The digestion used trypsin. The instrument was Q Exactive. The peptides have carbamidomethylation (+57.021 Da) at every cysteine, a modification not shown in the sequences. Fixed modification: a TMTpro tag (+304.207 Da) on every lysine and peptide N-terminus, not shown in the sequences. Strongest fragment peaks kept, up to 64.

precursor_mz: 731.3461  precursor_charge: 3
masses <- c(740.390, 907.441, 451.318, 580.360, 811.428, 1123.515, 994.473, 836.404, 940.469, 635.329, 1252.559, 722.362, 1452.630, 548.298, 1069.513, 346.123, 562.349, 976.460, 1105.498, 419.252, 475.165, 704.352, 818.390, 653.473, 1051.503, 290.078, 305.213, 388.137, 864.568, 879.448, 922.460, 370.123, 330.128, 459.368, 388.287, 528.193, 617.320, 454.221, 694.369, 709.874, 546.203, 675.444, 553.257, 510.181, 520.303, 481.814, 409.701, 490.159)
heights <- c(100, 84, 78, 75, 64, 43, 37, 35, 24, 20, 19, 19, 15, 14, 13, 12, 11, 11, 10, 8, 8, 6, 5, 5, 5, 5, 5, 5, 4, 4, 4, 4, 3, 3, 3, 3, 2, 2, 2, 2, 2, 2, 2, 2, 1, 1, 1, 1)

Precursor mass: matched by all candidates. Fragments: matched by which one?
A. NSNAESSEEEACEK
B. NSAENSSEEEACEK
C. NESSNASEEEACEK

Candidate C. How many b and y ions match? 12 for A, 12 for B and 16 for C.

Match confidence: firm
What each peak is: 740.39 -> y3 | 907.44 -> b6 | 451.32 -> y1 | 580.36 -> y2 | 811.43 -> y4 | 1123.52 -> b8 | 994.47 -> b7 | 836.40 -> b5 | 940.47 -> y5 | 635.33 -> b3 | 1252.56 -> b9 | 722.36 -> b4 | 1452.63 -> b11 | 548.30 -> b2 | 1069.51 -> y6 | 346.12 -> internal-SEE | 562.35 -> y2-H2O | 976.46 -> b7-H2O | 1105.50 -> b8-H2O | 419.25 -> b1 | 475.17 -> internal-SEEE | 704.35 -> b4-H2O | 818.39 -> b5-H2O | 1051.50 -> y6-H2O | 290.08 -> internal-CE | 305.21 -> intact tag | 388.14 -> internal-EEE | 879.45 -> a6 | 922.46 -> y5-H2O | 370.12 -> internal-EEE-H2O | 330.13 -> internal-EEA | 617.32 -> b3-H2O | 694.37 -> a4 | 520.30 -> a2 | 490.16 -> internal-EEAC